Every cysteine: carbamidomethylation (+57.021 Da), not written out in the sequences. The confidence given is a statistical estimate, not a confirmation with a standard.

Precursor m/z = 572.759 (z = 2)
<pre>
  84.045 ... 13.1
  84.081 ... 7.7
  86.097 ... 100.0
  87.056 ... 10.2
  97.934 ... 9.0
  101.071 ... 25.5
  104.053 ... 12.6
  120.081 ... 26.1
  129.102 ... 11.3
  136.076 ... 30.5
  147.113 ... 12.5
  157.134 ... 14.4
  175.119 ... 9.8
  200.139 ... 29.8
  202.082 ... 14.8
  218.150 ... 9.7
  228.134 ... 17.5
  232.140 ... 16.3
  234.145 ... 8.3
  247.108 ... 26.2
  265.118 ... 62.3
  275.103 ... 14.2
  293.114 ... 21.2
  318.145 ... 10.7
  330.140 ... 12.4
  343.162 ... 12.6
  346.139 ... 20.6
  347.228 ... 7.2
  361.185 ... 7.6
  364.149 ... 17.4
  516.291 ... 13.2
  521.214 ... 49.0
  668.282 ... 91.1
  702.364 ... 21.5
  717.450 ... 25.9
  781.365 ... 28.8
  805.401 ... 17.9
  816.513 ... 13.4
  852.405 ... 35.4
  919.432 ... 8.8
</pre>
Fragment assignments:
mz,ion
175.119,y1
232.140,y2
361.185,y3
521.214,y4
668.282,y5
781.365,y6
852.405,y7
293.114,b2
364.149,b3
275.103,b2-H2O
346.139,b3-H2O
265.118,a2
84.045,E-H2O immonium
86.097,L/I immonium
120.081,F immonium
136.076,Y immonium
Shortlist:
* EYALFCEGR - 99%
Chemical formula: C50H73N13O16S; Cleavages seen: 7 of 8; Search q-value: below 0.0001; Protein: Uncharacterized protein (NEMVEDRAFT_v1g248027, A7SXZ9); Location: 149-157; Order taken from the database: E1-Y2

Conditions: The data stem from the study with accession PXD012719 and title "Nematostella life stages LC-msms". Species: Nematostella vectensis. Enzyme used for proteolysis: trypsin. The instrument in this experiment was Q Exactive; ions were fragmented by HCD.